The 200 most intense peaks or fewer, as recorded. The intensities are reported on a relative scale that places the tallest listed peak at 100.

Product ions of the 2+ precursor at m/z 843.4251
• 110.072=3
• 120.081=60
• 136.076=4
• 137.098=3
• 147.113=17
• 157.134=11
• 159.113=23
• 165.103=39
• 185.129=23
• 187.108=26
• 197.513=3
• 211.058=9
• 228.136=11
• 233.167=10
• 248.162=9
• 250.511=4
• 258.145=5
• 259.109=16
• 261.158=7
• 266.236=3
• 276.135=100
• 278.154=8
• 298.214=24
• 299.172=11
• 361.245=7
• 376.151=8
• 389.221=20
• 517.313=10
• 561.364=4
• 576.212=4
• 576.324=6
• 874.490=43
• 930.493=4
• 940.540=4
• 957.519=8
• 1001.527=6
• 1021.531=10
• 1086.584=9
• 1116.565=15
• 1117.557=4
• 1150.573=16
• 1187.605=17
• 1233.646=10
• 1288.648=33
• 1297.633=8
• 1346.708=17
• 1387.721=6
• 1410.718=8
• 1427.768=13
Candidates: {"FQLFEM[Oxidation]PSETVLTK": "secure, 99%"}
Mass error: -1.5 ppm
Bond coverage: 9 of 13
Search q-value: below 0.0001
Taxon: Bacillus subtilis
Observed mass: 1684.836 Da
Fragment assignments: y1 at 147.113 | y2 at 248.162 | y3 at 361.245 | y5 at 561.364 | y8 at 874.490 | y9 at 1021.531 | y10 at 1150.573 | y11 at 1297.633 | y12 at 1410.718 | b2 at 276.135 | b3 at 389.221 | y11-CH4SO at 1233.646 | b2-NH3 at 259.109 | imm. F at 120.081

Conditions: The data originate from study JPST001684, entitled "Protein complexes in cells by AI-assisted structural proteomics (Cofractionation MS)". Sample from Bacillus subtilis subsp. subtilis str. 168. Recorded for this sample: strain: 168. The peptides come from proteins digested with trypsin. Data acquired on Q Exactive.